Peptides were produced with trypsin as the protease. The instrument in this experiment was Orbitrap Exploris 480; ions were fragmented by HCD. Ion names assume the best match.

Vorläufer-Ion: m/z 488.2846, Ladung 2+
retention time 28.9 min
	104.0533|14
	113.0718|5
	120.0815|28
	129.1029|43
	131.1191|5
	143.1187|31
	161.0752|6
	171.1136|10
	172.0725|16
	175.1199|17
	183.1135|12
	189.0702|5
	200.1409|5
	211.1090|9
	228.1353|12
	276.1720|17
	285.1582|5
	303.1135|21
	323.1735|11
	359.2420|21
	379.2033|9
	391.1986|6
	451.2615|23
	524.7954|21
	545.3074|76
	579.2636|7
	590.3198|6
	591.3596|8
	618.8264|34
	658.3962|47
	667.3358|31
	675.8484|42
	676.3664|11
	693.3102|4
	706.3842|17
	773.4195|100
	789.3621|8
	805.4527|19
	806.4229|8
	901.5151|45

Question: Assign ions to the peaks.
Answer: 901.5151: y8-NH3 | 129.1029: y1-H2O | 143.1187: a2 | 451.2615: y8-NH3++ | 805.4527: y7 | 706.3842: y6 | 104.0533: M immonium | 171.1136: b2 | 379.2033: y3 | 591.3596: y5

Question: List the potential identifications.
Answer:
1. GIVDLVTMK [99%]
Apparently also in the isolation window: INGMFKDIGEALR (3+), giving 175.1199: y1 | 228.1353: b2 | 285.1582: b3 | 359.2420: y3 | 545.3074: y5 | 658.3962: y6 | 773.4195: y7